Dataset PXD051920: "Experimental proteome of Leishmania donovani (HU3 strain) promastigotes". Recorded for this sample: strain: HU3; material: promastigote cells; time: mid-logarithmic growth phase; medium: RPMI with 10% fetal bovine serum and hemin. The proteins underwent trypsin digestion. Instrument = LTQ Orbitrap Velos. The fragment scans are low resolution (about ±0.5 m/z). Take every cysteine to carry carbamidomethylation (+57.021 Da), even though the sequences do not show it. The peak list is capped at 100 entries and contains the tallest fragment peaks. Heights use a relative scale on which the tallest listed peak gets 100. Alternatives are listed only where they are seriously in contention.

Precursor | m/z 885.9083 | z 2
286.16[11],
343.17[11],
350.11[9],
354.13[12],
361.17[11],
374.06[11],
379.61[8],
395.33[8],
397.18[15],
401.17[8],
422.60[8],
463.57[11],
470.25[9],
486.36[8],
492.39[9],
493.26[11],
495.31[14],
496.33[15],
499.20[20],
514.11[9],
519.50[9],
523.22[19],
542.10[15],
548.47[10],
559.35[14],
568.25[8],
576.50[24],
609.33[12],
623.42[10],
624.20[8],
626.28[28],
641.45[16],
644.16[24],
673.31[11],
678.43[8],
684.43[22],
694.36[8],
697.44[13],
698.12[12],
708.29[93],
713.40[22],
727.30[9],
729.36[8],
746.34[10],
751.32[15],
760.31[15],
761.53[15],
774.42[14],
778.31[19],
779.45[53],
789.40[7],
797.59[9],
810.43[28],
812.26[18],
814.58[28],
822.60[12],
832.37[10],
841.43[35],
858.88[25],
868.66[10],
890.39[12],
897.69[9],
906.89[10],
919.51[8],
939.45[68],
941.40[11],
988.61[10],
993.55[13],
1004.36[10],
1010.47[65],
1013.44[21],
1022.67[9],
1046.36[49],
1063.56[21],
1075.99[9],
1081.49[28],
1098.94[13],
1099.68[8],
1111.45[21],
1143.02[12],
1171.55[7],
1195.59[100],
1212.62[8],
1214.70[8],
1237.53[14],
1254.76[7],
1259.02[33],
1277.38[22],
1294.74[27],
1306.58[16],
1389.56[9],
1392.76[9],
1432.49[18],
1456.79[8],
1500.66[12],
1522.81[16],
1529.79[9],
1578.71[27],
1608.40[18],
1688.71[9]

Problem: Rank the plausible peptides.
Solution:
1. AGNSFVNAACASQNGFR (confidence 99%)

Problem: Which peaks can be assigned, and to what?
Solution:
* 1195.59 = y11
* 708.29 = y6
* 939.45 = y8
* 1010.47 = y9
* 779.45 = y7
* 841.43 = y16-H2O²⁺
* 1081.49 = y10
* 1578.71 = b16-H2O
* 1294.74 = y12
* 1063.56 = b11
* 559.35 = b6-NH3
* 493.26 = y4
* 673.31 = b7-NH3
* 832.37 = b9
* 1392.76 = b14
* 470.25 = y8²⁺

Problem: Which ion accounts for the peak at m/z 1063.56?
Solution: m/z 1063.56 is due to b11, that is, the first 11 residues (AGNSFVNAACA), charge 1+.

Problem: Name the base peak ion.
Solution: Ion: y11. m/z: 1195.59. Corresponds to the last 11 residues (NAACASQNGFR), charge 1+.